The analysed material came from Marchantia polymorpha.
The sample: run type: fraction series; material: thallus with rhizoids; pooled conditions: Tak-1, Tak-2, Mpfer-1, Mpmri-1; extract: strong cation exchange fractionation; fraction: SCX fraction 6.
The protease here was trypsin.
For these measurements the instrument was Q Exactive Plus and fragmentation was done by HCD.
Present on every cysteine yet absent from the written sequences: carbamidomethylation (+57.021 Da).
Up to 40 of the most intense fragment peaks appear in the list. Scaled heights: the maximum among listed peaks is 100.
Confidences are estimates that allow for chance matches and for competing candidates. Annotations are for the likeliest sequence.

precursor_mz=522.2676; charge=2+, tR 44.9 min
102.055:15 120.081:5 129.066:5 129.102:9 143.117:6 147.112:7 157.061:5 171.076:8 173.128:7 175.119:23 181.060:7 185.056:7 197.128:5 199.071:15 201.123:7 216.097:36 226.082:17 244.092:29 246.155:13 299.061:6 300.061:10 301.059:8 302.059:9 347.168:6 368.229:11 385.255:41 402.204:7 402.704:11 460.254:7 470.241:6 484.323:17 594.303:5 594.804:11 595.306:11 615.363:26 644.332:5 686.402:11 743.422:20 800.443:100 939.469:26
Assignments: 800.443 -> y8; 385.255 -> y3; 216.097 -> a2; 244.092 -> b2; 615.363 -> y5; 175.119 -> y1; 743.422 -> y7; 226.082 -> b2-H2O; 484.323 -> y4; 102.055 -> immonium E; 686.402 -> y6; 368.229 -> y3-NH3; 197.128 -> int VP; 129.066 -> int GA
Peptide call: NEGGAMVPIR
Certainty: 99%
Modified residues: none
Chemical formula: C43H74N14O14S
Calculated monoisotopic mass: 1042.5230 Da
Mass error: -2.2 ppm
Share of listed intensity explained: 61%
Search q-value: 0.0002
Measured neutral mass: 1042.521 Da